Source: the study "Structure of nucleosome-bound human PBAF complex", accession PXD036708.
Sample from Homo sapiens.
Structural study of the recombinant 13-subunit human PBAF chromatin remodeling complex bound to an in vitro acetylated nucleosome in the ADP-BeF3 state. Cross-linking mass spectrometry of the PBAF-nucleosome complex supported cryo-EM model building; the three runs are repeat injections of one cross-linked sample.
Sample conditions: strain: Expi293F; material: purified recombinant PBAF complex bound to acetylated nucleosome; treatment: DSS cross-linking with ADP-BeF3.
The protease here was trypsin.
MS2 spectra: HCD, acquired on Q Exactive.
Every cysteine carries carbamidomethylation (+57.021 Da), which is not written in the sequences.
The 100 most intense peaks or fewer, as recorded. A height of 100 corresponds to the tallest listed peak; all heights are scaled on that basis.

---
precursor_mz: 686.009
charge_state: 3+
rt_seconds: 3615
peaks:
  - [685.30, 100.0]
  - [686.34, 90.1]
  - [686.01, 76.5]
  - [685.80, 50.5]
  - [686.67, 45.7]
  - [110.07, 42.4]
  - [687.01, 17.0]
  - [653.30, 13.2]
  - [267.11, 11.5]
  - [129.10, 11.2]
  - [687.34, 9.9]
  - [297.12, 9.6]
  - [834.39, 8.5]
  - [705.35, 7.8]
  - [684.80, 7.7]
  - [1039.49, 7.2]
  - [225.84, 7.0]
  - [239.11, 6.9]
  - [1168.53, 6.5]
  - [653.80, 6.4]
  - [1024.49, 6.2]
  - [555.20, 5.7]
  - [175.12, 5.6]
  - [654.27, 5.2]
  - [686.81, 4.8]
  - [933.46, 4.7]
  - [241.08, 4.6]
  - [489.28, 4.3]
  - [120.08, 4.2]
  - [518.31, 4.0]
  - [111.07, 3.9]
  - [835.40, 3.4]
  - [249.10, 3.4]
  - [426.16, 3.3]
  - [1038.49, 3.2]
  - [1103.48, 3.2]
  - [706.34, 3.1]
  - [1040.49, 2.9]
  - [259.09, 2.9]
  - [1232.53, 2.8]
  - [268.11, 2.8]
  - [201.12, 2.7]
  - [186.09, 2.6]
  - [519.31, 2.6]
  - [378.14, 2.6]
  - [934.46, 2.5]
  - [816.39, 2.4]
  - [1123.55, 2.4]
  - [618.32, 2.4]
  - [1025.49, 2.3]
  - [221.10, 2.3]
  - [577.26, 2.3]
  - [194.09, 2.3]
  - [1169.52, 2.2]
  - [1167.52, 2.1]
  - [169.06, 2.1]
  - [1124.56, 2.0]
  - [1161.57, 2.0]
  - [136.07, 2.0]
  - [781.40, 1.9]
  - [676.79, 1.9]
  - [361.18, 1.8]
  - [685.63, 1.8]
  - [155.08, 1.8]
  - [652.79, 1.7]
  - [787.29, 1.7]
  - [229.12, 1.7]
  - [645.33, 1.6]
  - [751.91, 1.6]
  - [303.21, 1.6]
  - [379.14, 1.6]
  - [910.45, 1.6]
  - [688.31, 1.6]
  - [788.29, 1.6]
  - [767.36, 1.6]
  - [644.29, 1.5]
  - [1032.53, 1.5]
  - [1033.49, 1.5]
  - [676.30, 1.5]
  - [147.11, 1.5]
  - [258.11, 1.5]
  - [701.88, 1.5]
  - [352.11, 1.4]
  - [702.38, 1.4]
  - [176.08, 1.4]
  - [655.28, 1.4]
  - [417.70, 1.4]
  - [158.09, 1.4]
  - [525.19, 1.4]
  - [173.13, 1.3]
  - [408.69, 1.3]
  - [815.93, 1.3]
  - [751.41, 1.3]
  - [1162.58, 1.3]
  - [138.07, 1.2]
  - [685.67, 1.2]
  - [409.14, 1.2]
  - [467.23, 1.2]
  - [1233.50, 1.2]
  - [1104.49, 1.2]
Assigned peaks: 147.11 y1, 303.21 y2, 489.28 y4, 618.32 y5, 705.35 y6, 834.39 y7, 417.70 y7(2+), 933.46 y8, 467.23 y8(2+), 1032.53 y9, 1161.57 y10, 645.33 y11(2+), 701.88 y12(2+), 751.41 y13(2+), 815.93 y14(2+), 169.06 b2, 297.12 b3, 426.16 b4, 555.20 b5, 654.27 b6, 767.36 b7, 1024.49 b9, 1123.55 b10, 129.10 y1-H2O, 688.31 y6-NH3, 816.39 y7-H2O, 408.69 y7-H2O(2+), 409.14 b4-NH3, 686.01 prec(3+), 655.28 b6 M+1, 686.34 prec(3+) M+1, 686.67 prec(3+) M+2, 687.01 prec(3+) M+3, 702.38 y12(2+) M+1, 751.91 y13(2+) M+1, 835.40 y7 M+1, 934.46 y8 M+1, 1025.49 b9 M+1, 1124.56 b10 M+1
Interpretation: [Glu->pyro-Glu]-EGQEEVLKEVVESEGERK
Estimated confidence: more likely than not, 75%